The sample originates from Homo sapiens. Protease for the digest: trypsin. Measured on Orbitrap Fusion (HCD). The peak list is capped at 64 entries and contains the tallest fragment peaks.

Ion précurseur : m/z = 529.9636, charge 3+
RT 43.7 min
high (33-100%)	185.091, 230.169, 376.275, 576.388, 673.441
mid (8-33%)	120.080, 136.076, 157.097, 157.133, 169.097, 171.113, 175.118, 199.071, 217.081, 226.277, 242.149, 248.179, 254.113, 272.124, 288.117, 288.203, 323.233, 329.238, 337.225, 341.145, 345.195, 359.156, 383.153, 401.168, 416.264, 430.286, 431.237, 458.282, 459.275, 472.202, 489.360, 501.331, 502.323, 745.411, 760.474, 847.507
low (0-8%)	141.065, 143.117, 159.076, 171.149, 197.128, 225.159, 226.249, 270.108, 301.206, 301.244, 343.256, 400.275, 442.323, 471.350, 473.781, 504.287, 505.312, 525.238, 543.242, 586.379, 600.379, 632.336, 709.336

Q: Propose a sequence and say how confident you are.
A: (ac)-AASEAAVVSSPSLK(tmt)
Est. probability: 0.99

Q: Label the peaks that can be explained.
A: y1 +K(tmt) = 376.275, y2 +L = 489.360, y3 +S = 576.388, y4 +P = 673.441, y4²⁺ = 337.225, y5 +S = 760.474, y6 +S = 847.507, b2 +(ac)-AA = 185.091, b3 +S = 272.124, b4 +E = 401.168, b5 +A = 472.202, b6 +A = 543.242, y2-H2O = 471.350, b3-H2O = 254.113, b4-H2O = 383.153, a2 = 157.097, internal AS-H2O = 141.065, internal AV-CO = 143.117, internal AS = 159.076, internal AV = 171.113, internal SE-H2O = 199.071, internal SE = 217.081, internal AAV = 242.149, internal ASE-H2O = 270.108, internal ASE = 288.117, internal ASEA = 359.156, intact tag = 230.169

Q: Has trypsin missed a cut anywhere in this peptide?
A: None present.

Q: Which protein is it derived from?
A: Pseudouridylate synthase TRUB1 (TRUB1, Q8WWH5), residues 2 to 15.